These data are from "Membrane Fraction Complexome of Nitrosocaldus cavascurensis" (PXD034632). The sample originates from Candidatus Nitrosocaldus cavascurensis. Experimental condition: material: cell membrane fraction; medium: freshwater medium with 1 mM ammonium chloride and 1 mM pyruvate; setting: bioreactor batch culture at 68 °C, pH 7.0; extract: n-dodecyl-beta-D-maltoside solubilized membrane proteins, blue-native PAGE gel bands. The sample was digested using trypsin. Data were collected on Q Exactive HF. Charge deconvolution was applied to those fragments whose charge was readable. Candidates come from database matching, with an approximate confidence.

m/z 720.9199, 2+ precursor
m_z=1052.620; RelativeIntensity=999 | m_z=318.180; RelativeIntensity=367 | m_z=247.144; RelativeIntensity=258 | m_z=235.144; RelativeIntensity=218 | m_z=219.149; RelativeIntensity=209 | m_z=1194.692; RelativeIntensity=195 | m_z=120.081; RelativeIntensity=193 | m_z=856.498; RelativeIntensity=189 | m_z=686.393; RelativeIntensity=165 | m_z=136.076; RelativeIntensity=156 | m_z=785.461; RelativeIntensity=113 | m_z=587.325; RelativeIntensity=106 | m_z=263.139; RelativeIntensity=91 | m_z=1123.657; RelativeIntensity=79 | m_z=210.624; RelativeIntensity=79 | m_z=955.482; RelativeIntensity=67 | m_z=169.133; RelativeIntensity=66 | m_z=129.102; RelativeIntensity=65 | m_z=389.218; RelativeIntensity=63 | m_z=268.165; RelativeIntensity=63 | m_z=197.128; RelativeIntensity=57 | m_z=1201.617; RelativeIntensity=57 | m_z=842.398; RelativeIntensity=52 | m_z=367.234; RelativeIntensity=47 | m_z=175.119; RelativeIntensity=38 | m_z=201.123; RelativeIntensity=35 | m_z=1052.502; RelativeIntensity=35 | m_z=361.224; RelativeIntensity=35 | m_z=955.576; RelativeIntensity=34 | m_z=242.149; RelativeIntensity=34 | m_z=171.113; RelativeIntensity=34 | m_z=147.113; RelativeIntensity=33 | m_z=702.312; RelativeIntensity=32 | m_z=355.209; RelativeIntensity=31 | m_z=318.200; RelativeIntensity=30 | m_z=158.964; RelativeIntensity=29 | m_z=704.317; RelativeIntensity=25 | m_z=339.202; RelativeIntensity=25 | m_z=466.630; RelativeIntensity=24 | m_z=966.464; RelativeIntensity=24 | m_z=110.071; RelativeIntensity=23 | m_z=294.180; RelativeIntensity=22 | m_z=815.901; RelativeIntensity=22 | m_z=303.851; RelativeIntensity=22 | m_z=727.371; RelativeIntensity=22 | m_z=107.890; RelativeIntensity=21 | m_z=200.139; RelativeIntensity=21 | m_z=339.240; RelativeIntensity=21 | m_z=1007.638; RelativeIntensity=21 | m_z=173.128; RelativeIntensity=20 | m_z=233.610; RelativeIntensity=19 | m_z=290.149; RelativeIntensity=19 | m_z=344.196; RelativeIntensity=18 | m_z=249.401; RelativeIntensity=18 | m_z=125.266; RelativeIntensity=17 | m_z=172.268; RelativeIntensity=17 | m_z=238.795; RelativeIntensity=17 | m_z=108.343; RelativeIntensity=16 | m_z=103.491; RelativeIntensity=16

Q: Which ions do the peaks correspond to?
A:
mz,ion
175.12,y1
587.33,y6
686.39,y7
785.46,y8
856.50,y9
955.58,y10
1052.62,y11
1123.66,y12
1194.69,y13
247.14,b2
318.18,b3
389.22,b4
219.15,a2
361.22,a4
169.13,int PV-CO
171.11,int VA
197.13,int PV
242.15,int VAA
268.17,int APV
339.20,int VAAP
367.23,int PVAV
120.08,immonium F

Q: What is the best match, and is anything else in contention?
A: FVAAPVAVVGNGAIR
Assignment confidence: 99%

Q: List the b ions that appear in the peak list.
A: b2, b3 and b4.

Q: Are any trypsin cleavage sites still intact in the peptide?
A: No missed cleavages.